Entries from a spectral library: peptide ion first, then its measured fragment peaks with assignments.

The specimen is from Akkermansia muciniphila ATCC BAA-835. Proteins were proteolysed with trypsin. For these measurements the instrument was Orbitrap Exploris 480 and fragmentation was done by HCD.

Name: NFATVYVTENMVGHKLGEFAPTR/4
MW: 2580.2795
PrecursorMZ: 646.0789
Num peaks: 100
101.071 13
102.055 7 imm(E)
104.053 53 imm(M)
110.071 7 imm(H)
120.081 99 imm(F)
129.102 44
136.076 28 imm(Y)
143.118 8
149.075 17
155.081 5
173.129 7
175.119 24 y1
183.150 6
185.165 10
187.144 6
191.118 13
200.104 13
201.123 7
213.160 8
219.113 9
229.126 6
234.124 17 a2
235.145 6
243.081 10
246.157 16
254.149 8
257.124 13
260.106 26
262.117 6 b2
282.174 7
345.225 41
368.157 7
388.164 9
397.215 7
405.185 6
412.724 15
416.262 100
516.214 9
538.294 16
563.331 62
604.328 6
606.825 6 y11 2+
617.343 7
629.311 11
634.368 37
637.336 7
643.347 15
643.585 6
656.365 8 y12 2+
657.383 7
696.367 7
708.378 7
712.422 6
721.056 8
721.402 10
727.399 10
749.395 67
758.075 7
758.410 12
760.433 11
764.080 7
768.439 7
774.423 8
777.393 8 y7
778.914 6 y14 2+
779.401 12
785.430 7
787.449 9
793.422 25
805.447 6
806.939 37
811.457 8
824.441 22
843.424 7 y15 2+
843.959 7
844.475 7
850.960 7
859.968 7
862.486 16
863.482 26
863.972 7
879.990 6
890.465 8 y8
893.954 23 y16 2+
908.434 9
938.521 12
943.485 14 y17 2+
963.530 13
973.530 7
974.031 17
976.552 6
979.472 11
1009.537 6
1025.022 13 y18 2+
1089.636 6
1090.634 7
1126.585 8
1127.589 8
1212.641 14 y11
1240.681 7
ID confidence: firm, 99%

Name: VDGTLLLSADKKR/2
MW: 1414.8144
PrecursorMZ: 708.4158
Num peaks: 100
103.400 3
110.071 3
129.102 6
131.082 1 int(GT-CO)
143.118 2
159.077 2 int(GT)
169.097 1
175.119 16 y1
187.108 4 a2
199.181 2 int(LL-CO)
213.160 1
215.103 9 b2
215.139 2 int(TL)
227.176 3 int(LL)
253.166 2
254.150 6 int(GTL-H2O)
256.094 4 int(DGT-H2O)
270.193 2
272.124 7 b3
272.162 3 int(GTL)
274.103 8 int(DGT)
303.214 4 y2
309.157 1
327.166 5
328.146 3
337.149 3
341.182 2
345.177 3 a4
355.160 15 b4-H2O
357.250 1
359.192 1
369.177 15
373.171 14 b4
385.246 5 int(GTLL)
387.188 16 int(DGTL)
409.247 3 y7 2+
423.222 3
431.309 19 y3
440.251 4
441.232 5
450.235 2
458.260 10 a5
465.791 6 y8 2+
468.245 11 b5-H2O
472.278 4
482.267 14
486.256 11 b5
500.272 16
522.333 12 y9 2+
536.309 3
546.336 8 y4
551.714 3
553.334 2
554.320 4
567.356 1
571.346 6 a6
572.860 6 y10 2+
581.330 9 b6-H2O
592.364 5 y11-H2O 2+
594.372 2
595.355 29
599.340 9 b6
601.367 36 y11 2+
613.356 6
617.373 18 y5
643.375 1
649.875 3 y12-H2O 2+
658.880 18 y12 2+
667.403 1
668.375 1
668.901 1
677.393 1
680.446 14
686.398 3 y6-H2O
687.382 3 y6-NH3
690.413 4
694.418 3 b7-H2O
699.410 22 parent-H2O 2+
700.396 1
704.405 85 y6
712.429 2 b7
758.411 1
799.473 3 y7-H2O
817.490 100 y7
850.334 7
862.433 2
872.464 2
912.563 2 y8-H2O
913.556 3 y8-NH3
930.575 77 y8
931.234 3
965.356 2
985.524 2 b10
1043.658 30 y9
1144.709 3 y10
1201.729 11 y11
1202.718 4
1241.711 4 b12
1242.697 2
1316.750 5 y12
ID confidence: firm, 99%

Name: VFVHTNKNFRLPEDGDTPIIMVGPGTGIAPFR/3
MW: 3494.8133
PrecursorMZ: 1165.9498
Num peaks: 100
110.071 19 imm(H)
129.102 6
129.591 12
129.600 8
129.629 20
129.639 5
129.666 6
175.120 9 y1
183.150 5
219.149 11 a2
247.144 22 b2
324.229 5 int(PII)
419.239 9 y3
455.274 16 a4
483.272 18 b4
490.278 6 y4
584.319 10 b5
622.340 5 b10 2+
660.388 6 y6
678.880 5 b11 2+
679.383 8 b11 2+ isotope
763.429 5 y15 2+
763.925 6 y15 2+ isotope
791.921 6 b13 2+
826.448 5 b7
840.432 9 b14-H2O 2+
840.935 12 b14-NH3 2+
849.443 51 b14 2+
862.429 6
915.506 47 y9
918.475 6
918.972 9
926.955 8 b16-NH3 2+
935.468 39 b16 2+
935.968 60 b16 2+ isotope
963.985 6
972.526 100 y10
975.502 7
976.979 8 b17-H2O 2+
977.484 13 b17-NH3 2+
981.013 5
985.990 20 b17 2+
986.491 29 b17 2+ isotope
1035.024 7
1045.210 6
1051.216 26
1071.594 45 y11
1077.070 7
1077.563 13
1078.553 5
1079.582 9
1082.058 6 b19-H2O 2+
1082.564 8 b19-H2O 2+ isotope
1084.233 14
1090.555 7
1091.066 30 b19 2+
1091.558 45 b19 2+ isotope
1123.515 9
1133.255 8
1138.619 13
1139.093 6 b20-NH3 2+
1147.601 23 b20 2+
1148.101 47 b20 2+ isotope
1151.588 10
1154.592 7
1159.939 8 parent-H2O 3+
1160.273 59 parent-NH3 3+
1177.582 7
1202.635 42 y12
1204.621 14 b21-NH3 2+
1213.126 12 b21 2+
1213.626 39
1254.147 6 b22-NH3 2+
1262.661 16 b22 2+
1263.155 41 b22 2+ isotope
1264.175 10
1279.160 6
1279.696 8
1291.173 9 b23 2+
1291.667 23 b23 2+ isotope
1315.719 24 y13
1335.707 6
1336.197 13
1336.661 11
1365.619 6
1388.644 8
1400.277 9
1400.707 8
1456.779 8
1457.266 22
1485.820 5
1507.286 8 y28 2+
1507.789 37
1525.856 17 y15
1539.802 5
1576.318 19
1626.906 16 y16
1628.934 6
1798.984 10
1799.970 13
ID confidence: firm, 99%